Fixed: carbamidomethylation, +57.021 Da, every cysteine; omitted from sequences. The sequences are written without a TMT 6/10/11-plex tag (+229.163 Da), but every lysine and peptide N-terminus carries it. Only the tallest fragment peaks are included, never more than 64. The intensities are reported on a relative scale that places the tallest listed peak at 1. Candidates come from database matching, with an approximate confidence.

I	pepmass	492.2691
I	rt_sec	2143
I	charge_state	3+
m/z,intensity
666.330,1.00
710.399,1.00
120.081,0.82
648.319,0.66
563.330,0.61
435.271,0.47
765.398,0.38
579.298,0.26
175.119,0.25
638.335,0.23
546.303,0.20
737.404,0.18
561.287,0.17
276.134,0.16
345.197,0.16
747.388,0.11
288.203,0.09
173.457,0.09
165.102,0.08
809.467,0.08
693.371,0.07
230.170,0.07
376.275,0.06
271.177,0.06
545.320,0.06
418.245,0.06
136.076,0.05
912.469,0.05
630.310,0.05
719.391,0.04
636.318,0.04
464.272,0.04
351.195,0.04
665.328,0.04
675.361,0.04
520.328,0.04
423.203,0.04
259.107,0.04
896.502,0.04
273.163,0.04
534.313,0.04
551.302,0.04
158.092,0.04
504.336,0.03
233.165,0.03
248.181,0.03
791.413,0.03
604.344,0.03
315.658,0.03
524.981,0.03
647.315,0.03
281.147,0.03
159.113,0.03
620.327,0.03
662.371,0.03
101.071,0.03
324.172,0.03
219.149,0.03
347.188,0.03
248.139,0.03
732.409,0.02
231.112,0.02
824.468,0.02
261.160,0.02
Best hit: DFSSVFQFLR - very strong
Modified residues: only the fixed ones
Precursor mass error: +2.4 ppm
Matched intensity: 87%
Bonds covered: 8 of 9
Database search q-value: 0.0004
Protein's organism: Homo sapiens
Annotated peaks: 101.071 is imm Q, 120.081 is imm F, 158.092 is y1-NH3, 175.119 is y1, 230.170 is whole tag, 233.165 is int. FL-CO, 248.139 is int. FQ-CO, 261.160 is int. FL, 271.177 is y2-NH3, 276.134 is int. FQ, 288.203 is y2, 345.197 is b1, 347.188 is y5-NH3 2+, 418.245 is y3-NH3, 423.203 is int. FQF, 435.271 is y3, 464.272 is a2, 545.320 is y4-H2O, 546.303 is y4-NH3, 551.302 is a3, 561.287 is b3-H2O, 563.330 is y4, 579.298 is b3, 638.335 is a4, 648.319 is b4-H2O, 666.330 is b4, 693.371 is y5-NH3, 710.399 is y5, 737.404 is a5, 747.388 is b5-H2O, 765.398 is b5, 809.467 is y6, 896.502 is y7, 912.469 is b6

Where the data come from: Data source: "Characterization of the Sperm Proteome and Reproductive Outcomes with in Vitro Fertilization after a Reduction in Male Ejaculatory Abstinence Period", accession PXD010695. Organism of origin: Homo sapiens. Sample conditions: material: sperm from semen; clinical group: normal. Digestion protease: trypsin. Instrument: Orbitrap Fusion; fragmentation: HCD.